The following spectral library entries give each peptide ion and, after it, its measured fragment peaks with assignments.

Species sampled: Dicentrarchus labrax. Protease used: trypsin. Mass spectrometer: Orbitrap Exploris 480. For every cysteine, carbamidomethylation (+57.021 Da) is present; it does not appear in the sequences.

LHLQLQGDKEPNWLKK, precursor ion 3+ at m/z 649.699
• 120.081/42
• 129.102/100 = y1-H2O
• 130.086/16 = y1-NH3
• 133.043/10
• 136.076/26
• 147.113/31 = y1
• 166.061/29
• 175.119/12
• 187.145/9
• 223.155/29 = a2
• 233.165/19
• 234.123/27
• 242.151/19 = int. LQ
• 251.150/97 = b2
• 275.208/25 = y2
• 364.234/21 = b3
• 414.213/12 = int. NWL
• 492.292/13 = b4
• 512.776/16
• 530.308/13
• 581.817/9 = b10²⁺
• 612.004/38 = y15³⁺
• 724.838/13
• 728.403/13 = y12²⁺
• 774.400/13
• 777.915/9
• 778.418/21
• 780.408/9 = b13²⁺
• 783.920/10 = y13-NH3²⁺
• 785.467/45 = y6
• 792.431/18 = y13²⁺
• 803.902/9
• 833.440/11
• 833.933/15
• 840.465/10 = y14-NH3²⁺
• 842.443/13
• 848.973/52 = y14²⁺
• 914.501/13 = y7
• 1083.497/9
• 1214.646/11 = y10
Est. probability: 0.99

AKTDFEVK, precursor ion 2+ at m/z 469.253
• 120.081/8 = imm. F
• 129.102/100 = y1-H2O
• 130.086/10 = y1-NH3
• 136.076/4
• 147.113/17 = y1
• 175.119/6
• 183.112/3 = b2-NH3
• 197.128/4
• 200.139/10 = b2
• 209.092/3
• 226.155/3
• 231.113/6
• 244.165/12
• 246.181/13 = y2
• 276.154/3
• 277.119/3
• 330.144/5
• 339.202/3
• 364.150/3 = int. TDF
• 392.143/3 = int. DFE
• 401.180/3
• 404.249/3
• 425.226/3
• 433.734/6 = y7²⁺
• 460.247/6 = precursor-H2O²⁺
• 493.196/11 = int. TDFE
• 522.291/7 = y4
• 535.293/5
• 582.283/3
• 600.335/4
• 606.331/5
• 637.318/6 = y5
• 656.274/3
• 677.370/3
• 678.359/3
• 692.335/3
• 695.373/4
• 713.417/3
• 720.362/3 = y6-H2O
• 738.366/36 = y6
Est. probability: 0.99